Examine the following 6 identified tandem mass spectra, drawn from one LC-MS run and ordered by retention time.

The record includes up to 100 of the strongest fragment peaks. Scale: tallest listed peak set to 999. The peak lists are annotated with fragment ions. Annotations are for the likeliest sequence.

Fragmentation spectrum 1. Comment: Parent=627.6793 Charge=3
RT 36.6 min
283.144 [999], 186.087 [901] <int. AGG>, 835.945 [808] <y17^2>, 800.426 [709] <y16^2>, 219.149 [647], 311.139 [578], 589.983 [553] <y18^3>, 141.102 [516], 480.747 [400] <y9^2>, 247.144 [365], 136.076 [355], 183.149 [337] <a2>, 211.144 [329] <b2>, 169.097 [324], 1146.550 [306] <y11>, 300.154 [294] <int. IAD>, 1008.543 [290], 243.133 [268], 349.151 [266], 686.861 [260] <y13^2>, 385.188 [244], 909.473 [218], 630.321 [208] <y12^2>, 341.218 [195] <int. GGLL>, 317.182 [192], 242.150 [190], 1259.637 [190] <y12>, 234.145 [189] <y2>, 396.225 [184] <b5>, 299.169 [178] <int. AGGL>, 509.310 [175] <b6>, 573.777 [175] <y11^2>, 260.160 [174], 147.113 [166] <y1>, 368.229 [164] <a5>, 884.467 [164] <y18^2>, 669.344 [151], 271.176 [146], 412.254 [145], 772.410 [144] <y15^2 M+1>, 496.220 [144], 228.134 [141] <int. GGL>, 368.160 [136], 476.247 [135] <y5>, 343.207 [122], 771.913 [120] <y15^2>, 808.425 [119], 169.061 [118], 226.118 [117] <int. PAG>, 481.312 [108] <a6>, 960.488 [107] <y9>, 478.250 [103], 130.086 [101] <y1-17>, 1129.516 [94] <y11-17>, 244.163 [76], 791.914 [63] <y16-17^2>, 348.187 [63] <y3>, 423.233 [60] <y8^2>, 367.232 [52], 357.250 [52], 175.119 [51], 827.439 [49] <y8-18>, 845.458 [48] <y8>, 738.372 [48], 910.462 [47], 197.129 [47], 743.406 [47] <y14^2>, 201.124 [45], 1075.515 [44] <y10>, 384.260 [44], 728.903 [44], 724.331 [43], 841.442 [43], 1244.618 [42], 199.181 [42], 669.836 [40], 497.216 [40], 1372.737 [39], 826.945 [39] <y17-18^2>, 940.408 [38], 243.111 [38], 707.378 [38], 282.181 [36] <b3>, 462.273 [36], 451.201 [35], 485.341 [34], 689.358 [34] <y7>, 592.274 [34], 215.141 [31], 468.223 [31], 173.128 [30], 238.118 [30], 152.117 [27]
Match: LPAGGLLIADDRNVGANSK, near certain
Formula: C80H137N25O27 | Calculated mass: 1880.0116 Da | Error: +2.4 ppm | Residues the ladder does not order: N13-V14, G15-A16
Probable co-eluting peptide: FVVTTNTTFPK, 2+, precursor 627.84. Ions: y2 244.163, b2 247.144, y6 707.378, y7 808.425, y8 909.473, y9 1008.543

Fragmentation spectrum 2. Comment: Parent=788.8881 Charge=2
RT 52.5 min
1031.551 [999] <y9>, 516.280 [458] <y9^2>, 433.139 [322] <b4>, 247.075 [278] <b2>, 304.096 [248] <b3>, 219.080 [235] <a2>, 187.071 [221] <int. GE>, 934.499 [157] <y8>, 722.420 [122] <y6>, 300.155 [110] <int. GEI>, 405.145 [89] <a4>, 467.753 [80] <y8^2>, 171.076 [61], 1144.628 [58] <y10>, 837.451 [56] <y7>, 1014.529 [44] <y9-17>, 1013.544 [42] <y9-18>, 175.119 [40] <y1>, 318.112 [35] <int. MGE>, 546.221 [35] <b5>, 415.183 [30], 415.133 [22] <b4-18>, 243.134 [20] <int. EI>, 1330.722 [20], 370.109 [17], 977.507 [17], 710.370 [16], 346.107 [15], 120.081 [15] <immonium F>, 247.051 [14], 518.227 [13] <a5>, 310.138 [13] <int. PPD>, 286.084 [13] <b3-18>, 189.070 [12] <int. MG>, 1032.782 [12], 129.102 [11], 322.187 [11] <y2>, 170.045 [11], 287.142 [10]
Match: DMGEIPPDSTLVFR, near certain
Formula: C69H109N17O23S | Calculated mass: 1575.7603 Da | Error: +0.9 ppm | Residues the ladder does not order: D1-M2, S9-V12

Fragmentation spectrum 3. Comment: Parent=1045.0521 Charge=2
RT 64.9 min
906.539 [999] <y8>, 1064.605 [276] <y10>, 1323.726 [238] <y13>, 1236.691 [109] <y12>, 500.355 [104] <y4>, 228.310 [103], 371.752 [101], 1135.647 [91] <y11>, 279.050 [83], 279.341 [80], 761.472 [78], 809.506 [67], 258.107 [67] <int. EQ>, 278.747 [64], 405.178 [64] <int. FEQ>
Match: TFEQFLSTASAPPPDLIVR, very likely
Formula: C96H149N23O29 | Calculated mass: 2088.0892 Da | Error: +0.2 ppm | Residues the ladder does not order: T1-L6, S10-A11, P12-D15, L16-R19

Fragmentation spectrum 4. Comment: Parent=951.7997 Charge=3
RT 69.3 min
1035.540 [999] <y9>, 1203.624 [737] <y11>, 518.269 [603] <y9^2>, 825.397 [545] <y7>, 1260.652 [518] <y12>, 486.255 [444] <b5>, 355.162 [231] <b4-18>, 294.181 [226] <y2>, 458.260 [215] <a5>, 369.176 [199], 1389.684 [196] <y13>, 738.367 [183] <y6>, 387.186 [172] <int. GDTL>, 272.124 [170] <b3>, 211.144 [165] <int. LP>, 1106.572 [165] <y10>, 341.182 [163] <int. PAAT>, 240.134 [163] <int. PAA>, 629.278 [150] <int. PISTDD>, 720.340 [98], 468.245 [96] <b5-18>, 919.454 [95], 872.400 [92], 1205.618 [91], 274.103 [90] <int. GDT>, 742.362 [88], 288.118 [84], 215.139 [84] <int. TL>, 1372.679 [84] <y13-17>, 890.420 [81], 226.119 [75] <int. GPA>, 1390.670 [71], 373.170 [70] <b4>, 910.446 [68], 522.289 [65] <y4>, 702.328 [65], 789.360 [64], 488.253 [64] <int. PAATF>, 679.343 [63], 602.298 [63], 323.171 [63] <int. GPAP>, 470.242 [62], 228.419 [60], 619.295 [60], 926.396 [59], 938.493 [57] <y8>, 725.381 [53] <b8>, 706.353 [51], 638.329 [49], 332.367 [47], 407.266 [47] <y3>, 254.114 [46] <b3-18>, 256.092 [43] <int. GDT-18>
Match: VGDTLPAATFMTSTAEGPAPISTDDIFK, near certain
Formula: C126H197N29O44S | Calculated mass: 2852.3790 Da | Error: -0.6 ppm | Residues the ladder does not order: V1-D3, P6-A8, T9-A15, T23-D24, F27-K28

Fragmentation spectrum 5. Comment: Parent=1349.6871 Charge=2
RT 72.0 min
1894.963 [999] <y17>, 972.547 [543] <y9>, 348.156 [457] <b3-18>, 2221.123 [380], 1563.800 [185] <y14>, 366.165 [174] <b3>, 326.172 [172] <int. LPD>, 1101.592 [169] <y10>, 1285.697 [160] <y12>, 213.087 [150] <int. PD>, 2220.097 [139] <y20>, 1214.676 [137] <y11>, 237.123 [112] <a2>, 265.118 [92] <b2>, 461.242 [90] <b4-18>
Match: TYTLPDLPYAYDALEPTISANTLR, very likely
Formula: C123H188N28O40 | Calculated mass: 2697.3538 Da | Error: +2.2 ppm | Residues the ladder does not order: T1-Y2, P5-L7, P8-A10, Y11-D12, P16-R24

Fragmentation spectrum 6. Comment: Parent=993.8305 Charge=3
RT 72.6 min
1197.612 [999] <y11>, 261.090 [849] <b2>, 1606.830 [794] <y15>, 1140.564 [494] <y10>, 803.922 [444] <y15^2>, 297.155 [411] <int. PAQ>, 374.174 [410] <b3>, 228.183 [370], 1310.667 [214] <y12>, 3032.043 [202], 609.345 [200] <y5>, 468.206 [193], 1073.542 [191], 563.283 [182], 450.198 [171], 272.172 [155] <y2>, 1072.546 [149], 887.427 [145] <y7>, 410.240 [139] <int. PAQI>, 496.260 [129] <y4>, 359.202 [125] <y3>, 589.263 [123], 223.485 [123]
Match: MELLDAFVGYAYPAQIGPGVYDIHSPR, very likely
Formula: C138H203N33O39S | Calculated mass: 2978.4637 Da | Error: +2.0 ppm | Residues the ladder does not order: M1-E2, L4-Y12, P13-Q15, P18-V20, Y21-D22, P26-R27

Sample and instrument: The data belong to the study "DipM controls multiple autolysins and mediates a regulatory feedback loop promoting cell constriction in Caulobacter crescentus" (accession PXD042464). This one is from Caulobacter vibrioides. The study maps protein interaction partners of the cell-division regulator DipM and its autolysin targets in Caulobacter crescentus by crosslinking co-immunoprecipitation and mass spectrometry. These runs belong to the SdpA-FLAG bait experiment, in which the FLAG-tagged lytic transglycosylase SdpA is compared with an untagged SdpA control strain. The sample: strain: NA1000 derivative; material: cells; extract: anti-FLAG co-immunoprecipitation after formaldehyde crosslinking. Protease for the digest: trypsin. The mass spectrometer used was Q Exactive Plus, with HCD as the fragmentation method.